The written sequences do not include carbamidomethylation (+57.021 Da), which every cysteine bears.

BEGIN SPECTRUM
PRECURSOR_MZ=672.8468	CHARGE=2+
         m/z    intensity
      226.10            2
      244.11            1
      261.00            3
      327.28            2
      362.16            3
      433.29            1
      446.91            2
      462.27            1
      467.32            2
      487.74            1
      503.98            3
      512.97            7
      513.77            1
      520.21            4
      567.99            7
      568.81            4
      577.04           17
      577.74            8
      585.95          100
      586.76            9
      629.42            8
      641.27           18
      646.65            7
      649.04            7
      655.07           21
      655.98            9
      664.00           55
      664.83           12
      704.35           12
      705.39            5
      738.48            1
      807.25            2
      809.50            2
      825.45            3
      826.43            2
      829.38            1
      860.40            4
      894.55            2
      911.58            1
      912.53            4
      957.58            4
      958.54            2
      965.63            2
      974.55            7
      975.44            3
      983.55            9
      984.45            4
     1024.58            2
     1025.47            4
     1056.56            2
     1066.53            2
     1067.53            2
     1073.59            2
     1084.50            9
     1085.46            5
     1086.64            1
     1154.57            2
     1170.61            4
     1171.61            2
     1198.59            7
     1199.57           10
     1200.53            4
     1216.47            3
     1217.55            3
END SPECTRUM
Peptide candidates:
1. SSPVNRPSSATNK (0.99)
PTMs: none
Formula: C54H93N19O21
Share of listed intensity explained: 64%
Backbone bonds with an ion: 11 of 12
Source protein: E1A-binding protein p400 (EP400, Q96L91)
Protein positions: 721-733
Species: Homo sapiens
Neutral mass: 1343.679 Da
Stretches of unproven order: P7-S8
Peak annotations: 261.00 = y2 +NK; 362.16 = y3 +T; 520.21 = y5 +SA; 704.35 = y7 +PS; 860.40 = y8 +R; 974.55 = y9 +N; 1073.59 = y10 +V; 585.95 = y11 2+ +P; 629.42 = y12 2+ +S; 641.27 = b6; 825.45 = b8 +PS; 912.53 = b9 +S; 983.55 = b10 +A; 1084.50 = b11 +T; 1198.59 = b12 +N; 577.04 = y11-H2O 2+; 894.55 = b9-H2O; 1066.53 = b11-H2O; 664.00 = prec-H2O 2+; 705.39 = y7 13C; 826.43 = b8 13C; 975.44 = y9 13C; 984.45 = b10 13C; 1085.46 = b11 13C

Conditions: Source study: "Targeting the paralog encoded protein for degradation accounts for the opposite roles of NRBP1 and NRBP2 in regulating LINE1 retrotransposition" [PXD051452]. Sample from Homo sapiens. The proteins were cleaved with trypsin. Fragment tolerance: 0.5 m/z.